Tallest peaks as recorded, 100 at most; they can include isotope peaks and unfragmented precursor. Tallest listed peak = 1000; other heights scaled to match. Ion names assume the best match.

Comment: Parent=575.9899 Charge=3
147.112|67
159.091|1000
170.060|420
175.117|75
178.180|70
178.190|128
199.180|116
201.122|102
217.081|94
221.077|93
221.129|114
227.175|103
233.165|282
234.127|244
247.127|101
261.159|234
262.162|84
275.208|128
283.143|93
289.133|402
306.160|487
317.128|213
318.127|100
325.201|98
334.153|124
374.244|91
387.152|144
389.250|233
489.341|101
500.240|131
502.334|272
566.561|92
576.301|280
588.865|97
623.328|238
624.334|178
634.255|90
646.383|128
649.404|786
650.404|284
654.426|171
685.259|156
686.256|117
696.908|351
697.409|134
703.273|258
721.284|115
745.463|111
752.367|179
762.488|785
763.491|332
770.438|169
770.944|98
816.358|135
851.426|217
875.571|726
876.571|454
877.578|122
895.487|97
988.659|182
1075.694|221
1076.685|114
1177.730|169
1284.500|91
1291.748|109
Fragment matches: 147.112: y1+ | 275.208: y2+ | 389.250: y3+ | 502.334: y4+ | 649.404: y5+ | 325.201: y5++ | 762.488: y6+ | 875.571: y7+ | 988.659: y8+ | 1075.694: y9+ | 588.865: y10++ | 1291.748: y11+ | 646.383: y11++ | 696.908: y12++ | 770.438: y13++ | 334.153: b2+ | 745.463: y6-NH3+ | 306.160: a2+ | 199.180: internal II-CO | 201.122: internal SI | 217.081: internal TD | 227.175: internal II | 233.165: internal LF-CO | 261.159: internal LF | 318.127: internal TDT | 374.244: internal ILF | 159.091: imm W | 262.162: internal LF iso1 | 650.404: y5+ iso1 | 697.409: y12++ iso1 | 763.491: y6+ iso1 | 770.944: y13++ iso1 | 876.571: y7+ iso1 | 877.578: y7+ iso2
Peptide candidates:
- WFTDTSIILFLNKK [near certain]
Mods: none | Molecular formula: C84H128N18O21 | Calculated monoisotopic mass: 1724.9501 Da | Bonds covered: 13 of 13 | Precursor neutral mass: 1724.948 Da | Residues the ladder does not order: none

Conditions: Sampled organism(s): Homo sapiens. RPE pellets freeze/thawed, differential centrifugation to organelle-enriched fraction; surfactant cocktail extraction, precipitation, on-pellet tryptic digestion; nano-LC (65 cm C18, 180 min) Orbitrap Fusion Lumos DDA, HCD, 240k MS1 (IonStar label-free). Proteolysis was carried out with trypsin. The mass spectrometer was Orbitrap Fusion Lumos.